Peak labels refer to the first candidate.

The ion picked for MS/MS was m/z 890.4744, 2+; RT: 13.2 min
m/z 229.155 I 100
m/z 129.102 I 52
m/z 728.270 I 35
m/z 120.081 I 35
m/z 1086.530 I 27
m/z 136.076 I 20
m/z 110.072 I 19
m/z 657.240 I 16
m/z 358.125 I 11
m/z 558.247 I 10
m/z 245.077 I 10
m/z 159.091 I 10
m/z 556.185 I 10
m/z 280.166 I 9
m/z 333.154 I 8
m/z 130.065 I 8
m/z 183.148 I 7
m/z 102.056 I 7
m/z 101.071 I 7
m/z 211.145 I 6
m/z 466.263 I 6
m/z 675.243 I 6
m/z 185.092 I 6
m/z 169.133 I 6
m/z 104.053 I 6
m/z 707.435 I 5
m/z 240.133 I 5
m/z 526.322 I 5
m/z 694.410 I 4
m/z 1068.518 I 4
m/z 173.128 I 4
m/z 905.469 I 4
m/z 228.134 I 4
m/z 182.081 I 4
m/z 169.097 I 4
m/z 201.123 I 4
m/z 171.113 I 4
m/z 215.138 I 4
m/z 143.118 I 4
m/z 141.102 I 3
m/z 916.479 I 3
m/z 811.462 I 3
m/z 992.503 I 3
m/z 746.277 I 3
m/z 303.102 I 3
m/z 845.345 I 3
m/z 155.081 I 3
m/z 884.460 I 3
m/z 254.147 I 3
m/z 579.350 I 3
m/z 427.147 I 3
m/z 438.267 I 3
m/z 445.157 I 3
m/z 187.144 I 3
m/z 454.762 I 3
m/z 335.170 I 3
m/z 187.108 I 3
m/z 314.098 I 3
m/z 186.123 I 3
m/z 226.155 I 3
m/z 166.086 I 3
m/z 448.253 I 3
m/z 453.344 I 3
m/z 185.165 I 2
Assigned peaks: y2 +PL (229.155) | y5 +PSL (526.322) | y7 +PA (694.410) | b3 +[Acetyl]-ADE (358.125) | b4 +S (445.157) | b6 +ET (675.243) | b7 +A (746.277) | b8 +V (845.345) | b10 +KL (1086.530) | y2-H2O (211.145) | y6-H2O (579.350) | b4-H2O (427.147) | b5-H2O (556.185) | b6-H2O (657.240) | b7-H2O (728.270) | b10-H2O (1068.518) | internal PA-CO (141.102) | internal AV-CO (143.118) | internal PA (169.097) | internal AV (171.113) | internal SL-CO (173.128) | internal PS (185.092) | internal SL (201.123) | internal DE (245.077) | internal PAPSL (466.263) | Imm-E (102.056)
Call: [Acetyl]-ADESETAVKLPAPSLPL, 0.99
Formula: C79H130N18O28
Cleavages seen: 8 of 16
From protein: Glycylpeptide N-tetradecanoyltransferase 1 (Nmt1, O70310)
Taxon: Mus musculus
Order taken from the database: A1-E3, E5-T6, K9-L10, P11-A12, P13-L15, P16-L17

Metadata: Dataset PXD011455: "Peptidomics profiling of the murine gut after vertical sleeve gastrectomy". Sample species: Mus musculus. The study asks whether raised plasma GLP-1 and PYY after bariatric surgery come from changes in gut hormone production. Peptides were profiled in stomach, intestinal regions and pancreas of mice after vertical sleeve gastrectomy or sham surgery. The sample: extract: 80% acetonitrile supernatant, HLB solid phase extraction, reduced and alkylated peptides. These are peptides measured without any protease digest. Mass spectrometer: Q Exactive.